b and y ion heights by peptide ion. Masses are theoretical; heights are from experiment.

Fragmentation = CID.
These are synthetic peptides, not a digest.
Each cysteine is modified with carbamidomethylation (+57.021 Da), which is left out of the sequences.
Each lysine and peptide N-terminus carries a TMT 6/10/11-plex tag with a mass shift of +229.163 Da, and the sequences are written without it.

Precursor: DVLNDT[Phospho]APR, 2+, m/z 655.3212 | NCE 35
272.17 ... 37% y2;
343.21 ... 57% y3;
345.20 ... 21% b1;
377.15 ... 4% y6++;
433.69 ... 3% y7++;
444.27 ... 12% b2;
483.23 ... 1% y8++;
524.22 ... 15% y4;
557.35 ... 23% b3;
639.25 ... 11% y5;
671.39 ... 8% b4;
753.29 ... 4% y6;
786.42 ... 100% b5;
866.38 ... 6% y7;
965.45 ... 12% y8;
967.43 ... 6% b6;
1038.47 ... 7% b7;
1135.52 ... 4% b8

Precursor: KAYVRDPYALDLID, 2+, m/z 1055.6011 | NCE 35
587.43 ... 7% b1;
588.32 ... 3% y5;
658.47 ... 1% b2;
726.42 ... 2% b8++;
761.94 ... 5% b9++;
762.39 ... 3% y13++;
818.48 ... 9% b10++;
821.53 ... 2% b3;
822.42 ... 1% y7;
876.00 ... 100% b11++;
919.48 ... 6% y8;
920.60 ... 3% b4;
932.54 ... 19% b12++;
989.08 ... 32% b13++;
1034.50 ... 1% y9;
1076.70 ... 2% b5;
1190.61 ... 3% y10;
1191.72 ... 22% b6;
1452.74 ... 2% y12;
1523.77 ... 3% y13

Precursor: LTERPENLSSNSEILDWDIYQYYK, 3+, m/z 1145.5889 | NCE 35
343.25 ... 2% b1;
376.28 ... 10% y1;
478.27 ... 3% b6++;
539.34 ... 17% y2;
573.34 ... 3% b3;
678.87 ... 2% b10++;
702.40 ... 26% y3;
704.36 ... 2% y8++;
729.45 ... 5% b4;
735.89 ... 6% b11++;
761.87 ... 2% y9++;
779.41 ... 6% b12++;
818.42 ... 2% y10++;
830.46 ... 23% y4;
843.93 ... 29% b13++;
874.96 ... 6% y11++;
900.47 ... 33% b14++;
939.48 ... 6% y12++;
955.54 ... 5% b6;
957.01 ... 30% b15++;
983.00 ... 2% y13++;
993.52 ... 36% y5;
1014.53 ... 100% b16++;
1040.02 ... 6% y14++;
1069.58 ... 6% b7;
1083.53 ... 12% y15++;
1106.61 ... 37% y6;
1107.57 ... 36% b17++;
1127.05 ... 3% y16++;
1165.08 ... 74% b18++;
1182.67 ... 5% b8;
1183.59 ... 3% y17++;
1221.64 ... 63% y7;
1240.61 ... 3% y18++;
1269.70 ... 3% b9;
1303.15 ... 15% b20++;
1305.13 ... 2% y19++;
1353.66 ... 6% y20++;
1356.73 ... 5% b10;
1367.18 ... 34% b21++;
1407.71 ... 47% y8;
1431.71 ... 8% y21++;
1448.71 ... 9% b22++;
1470.78 ... 3% b11;
1496.23 ... 2% y22++;
1522.74 ... 21% y9;
1530.25 ... 7% b23++;
1546.76 ... 7% y23++;
1557.81 ... 3% b12;
1635.83 ... 12% y10;
1686.85 ... 7% b13;
1748.91 ... 6% y11;
1799.93 ... 5% b14;
1877.95 ... 1% y12;
1913.02 ... 2% b15

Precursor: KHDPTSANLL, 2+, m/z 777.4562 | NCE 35
519.31 ... 7% b5++;
562.83 ... 7% b6++;
587.43 ... 9% b1;
598.35 ... 14% b7++;
655.37 ... 85% b8++;
711.91 ... 71% b9++;
715.40 ... 42% y7;
724.49 ... 9% b2;
830.43 ... 2% y8;
839.51 ... 100% b3;
967.48 ... 5% y9;
1037.61 ... 1% b5;
1195.68 ... 2% b7

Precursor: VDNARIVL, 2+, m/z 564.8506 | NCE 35
231.17 ... 4% y2;
286.20 ... 1% y5++;
329.24 ... 35% b1;
343.22 ... 7% y6++;
344.25 ... 2% y3;
393.23 ... 36% b5++;
400.73 ... 23% y7++;
444.27 ... 97% b2;
449.77 ... 27% b6++;
499.30 ... 89% b7++;
500.36 ... 42% y4;
558.31 ... 15% b3;
571.39 ... 2% y5;
629.35 ... 7% b4;
685.44 ... 100% y6;
785.45 ... 5% b5;
800.46 ... 27% y7;
898.53 ... 3% b6;
997.60 ... 1% b7

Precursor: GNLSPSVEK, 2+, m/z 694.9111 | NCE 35
287.19 ... 5% b1;
346.21 ... 2% y4++;
376.28 ... 41% y1;
394.74 ... 1% y5++;
401.23 ... 27% b2;
438.26 ... 1% y6++;
494.80 ... 1% y7++;
505.32 ... 30% y2;
514.32 ... 34% b3;
601.35 ... 72% b4;
604.39 ... 12% y3;
785.44 ... 7% b6;
788.47 ... 100% y5;
875.50 ... 45% y6;
884.50 ... 14% b7;
988.59 ... 11% y7;
1013.55 ... 29% b8;
1102.63 ... 5% y8

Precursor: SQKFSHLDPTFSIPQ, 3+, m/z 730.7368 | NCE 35
244.13 ... 33% y2;
643.88 ... 45% b7++;
701.40 ... 25% b8++;
873.98 ... 9% b11++;
917.50 ... 14% b12++;
974.04 ... 100% b13++;
1401.79 ... 2% b8

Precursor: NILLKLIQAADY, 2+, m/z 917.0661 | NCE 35
344.21 ... 3% b1;
457.30 ... 5% b2;
567.24 ... 1% y5;
570.38 ... 4% b3;
577.41 ... 16% b6++;
633.95 ... 23% b7++;
683.47 ... 7% b4;
697.98 ... 30% b8++;
733.50 ... 38% b9++;
769.02 ... 35% b10++;
826.53 ... 100% b11++;
1040.72 ... 4% b5;
1150.67 ... 4% y8;
1153.81 ... 5% b6;
1263.75 ... 3% y9;
1266.89 ... 8% b7;
1376.84 ... 3% y10;
1394.95 ... 1% b8;
1489.92 ... 2% y11

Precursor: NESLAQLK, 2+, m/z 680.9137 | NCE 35
344.21 ... 29% b1;
344.73 ... 6% y4++;
376.28 ... 100% y1;
401.27 ... 1% y5++;
444.79 ... 30% y6++;
473.26 ... 75% b2;
489.36 ... 66% y2;
509.31 ... 1% y7++;
560.29 ... 49% b3;
617.42 ... 52% y3;
673.37 ... 46% b4;
688.46 ... 50% y4;
744.41 ... 54% b5;
801.54 ... 30% y5;
872.47 ... 69% b6;
888.57 ... 85% y6;
985.55 ... 52% b7;
1017.61 ... 31% y7